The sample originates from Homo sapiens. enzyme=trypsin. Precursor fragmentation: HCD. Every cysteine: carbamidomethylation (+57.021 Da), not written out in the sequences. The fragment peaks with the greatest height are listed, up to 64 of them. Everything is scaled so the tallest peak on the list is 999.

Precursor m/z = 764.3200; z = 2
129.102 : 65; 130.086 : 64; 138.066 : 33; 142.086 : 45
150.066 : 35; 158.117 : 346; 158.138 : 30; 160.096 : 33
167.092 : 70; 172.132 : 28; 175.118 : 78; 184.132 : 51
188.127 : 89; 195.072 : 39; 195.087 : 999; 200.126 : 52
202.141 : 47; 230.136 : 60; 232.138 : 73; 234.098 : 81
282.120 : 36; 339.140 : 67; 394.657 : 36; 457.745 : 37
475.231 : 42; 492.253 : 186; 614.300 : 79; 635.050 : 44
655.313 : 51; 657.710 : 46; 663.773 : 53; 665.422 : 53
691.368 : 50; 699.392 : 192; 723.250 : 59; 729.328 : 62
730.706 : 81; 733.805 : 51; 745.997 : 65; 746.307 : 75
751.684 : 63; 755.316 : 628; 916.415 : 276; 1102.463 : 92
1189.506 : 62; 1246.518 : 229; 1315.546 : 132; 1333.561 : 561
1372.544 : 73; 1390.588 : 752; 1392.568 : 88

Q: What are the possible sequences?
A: HGSGSGQ[Deamidated]SSSYGPYR (prob. 0.99)

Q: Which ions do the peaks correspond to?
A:
167.092	a2
175.118	y1
195.087	b2
282.120	b3
339.140	b4
475.231	y4-NH3
492.253	y4
655.313	y5
755.316	precursor-H2O²⁺
916.415	y8
1102.463	y10
1189.506	y11
1246.518	y12
1315.546	y13-H2O
1333.561	y13
1390.588	y14

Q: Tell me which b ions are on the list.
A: b2, b3 and b4.

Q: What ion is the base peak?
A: m/z 195.087 corresponds to b2, i.e. the first 2 residues (HG), charge 1+.

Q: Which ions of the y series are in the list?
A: y1, y4, y5, y8, y10, y11, y12, y13 and y14.

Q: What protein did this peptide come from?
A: Hornerin (HRNR, Q86YZ3), residues 1014 to 1028.